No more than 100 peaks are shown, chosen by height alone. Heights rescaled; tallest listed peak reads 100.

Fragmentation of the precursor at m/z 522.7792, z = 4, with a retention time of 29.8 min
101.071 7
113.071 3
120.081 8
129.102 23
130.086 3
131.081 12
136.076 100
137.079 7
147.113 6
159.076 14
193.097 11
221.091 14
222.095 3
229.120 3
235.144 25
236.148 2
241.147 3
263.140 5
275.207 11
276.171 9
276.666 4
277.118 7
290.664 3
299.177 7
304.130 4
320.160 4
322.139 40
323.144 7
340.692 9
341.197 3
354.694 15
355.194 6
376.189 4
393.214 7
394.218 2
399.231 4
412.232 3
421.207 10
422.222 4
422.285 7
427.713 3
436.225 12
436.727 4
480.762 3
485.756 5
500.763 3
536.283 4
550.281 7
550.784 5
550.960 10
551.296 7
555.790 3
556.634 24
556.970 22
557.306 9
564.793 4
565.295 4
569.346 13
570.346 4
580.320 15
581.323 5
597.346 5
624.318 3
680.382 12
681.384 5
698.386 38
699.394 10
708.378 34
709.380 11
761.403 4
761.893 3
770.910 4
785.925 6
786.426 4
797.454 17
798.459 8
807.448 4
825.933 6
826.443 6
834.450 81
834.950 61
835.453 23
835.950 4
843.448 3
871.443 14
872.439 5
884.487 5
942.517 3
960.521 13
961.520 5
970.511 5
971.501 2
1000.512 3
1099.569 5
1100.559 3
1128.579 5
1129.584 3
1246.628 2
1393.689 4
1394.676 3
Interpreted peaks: 101.071 -> Q immonium; 120.081 -> F immonium; 129.102 -> y1-H2O; 130.086 -> y1-NH3; 131.081 -> a2; 136.076 -> Y immonium; 137.079 -> Y immonium iso1; 147.113 -> y1; 159.076 -> b2; 193.097 -> GY-CO internal; 221.091 -> GY internal; 222.095 -> GY internal iso1; 229.120 -> VE internal; 235.144 -> YV-CO internal; 236.148 -> YV-CO internal iso1; 263.140 -> YV internal; 275.207 -> y2; 276.171 -> FK internal; 276.666 -> y4-NH3++; 277.118 -> EF internal; 304.130 -> b3-H2O; 320.160 -> GYV internal; 322.139 -> b3; 323.144 -> b3 iso1; 340.692 -> y5-H2O++; 341.197 -> y5-H2O++ iso1; 376.189 -> VEF internal; 393.214 -> a4; 394.218 -> a4 iso1; 399.231 -> y6++; 412.232 -> PGRT internal; 421.207 -> b4; 480.762 -> y7++; 500.763 -> b10++; 536.283 -> y8-NH3++; 555.790 -> b11-H2O++; 556.634 -> y14+++; 556.970 -> y14+++ iso1; 557.306 -> y14+++ iso2; 564.793 -> b11++; 565.295 -> b11++ iso1; 569.346 -> y4; 570.346 -> y4 iso1; 580.320 -> PGRTPA internal; 581.323 -> PGRTPA internal iso1; 680.382 -> y5-H2O; 681.384 -> y5-H2O iso1; 698.386 -> y5; 699.394 -> y5 iso1; 785.925 -> y13++; 786.426 -> y13++ iso1; 797.454 -> y6; 798.459 -> y6 iso1; 825.933 -> y14-NH3++; 834.450 -> y14++; 834.950 -> y14++ iso1; 835.453 -> y14++ iso2; 835.950 -> y14++ iso3; 942.517 -> y7-H2O; 960.521 -> y7; 961.520 -> y7 iso1; 971.501 -> b17++; 1000.512 -> b10; 1128.579 -> b11; 1129.584 -> b11 iso1
Possible sequences:
* TGYVPGRTPAQYVEFFKK	0.99
Modified residues: none | Formula: C99H146N24O26 | Calculated mass: 2087.0840 Da | Precursor error: +1.8 ppm | Matched intensity: 78% | Cleavages seen: 11 of 17 | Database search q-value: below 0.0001 | Measured neutral mass: 2087.088 Da | Residues whose order the peaks leave open: T1-G2, G6-A10

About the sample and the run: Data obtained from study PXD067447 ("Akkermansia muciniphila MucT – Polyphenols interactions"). Organism of origin: Akkermansia muciniphila ATCC BAA-835. Sample details: strain: MucT (ATCC BAA-835); material: cells; medium: basal medium; treatment: vehicle control; time: 21 h. For digestion, trypsin was used. Spectra from Orbitrap Exploris 480, fragmentation method HCD.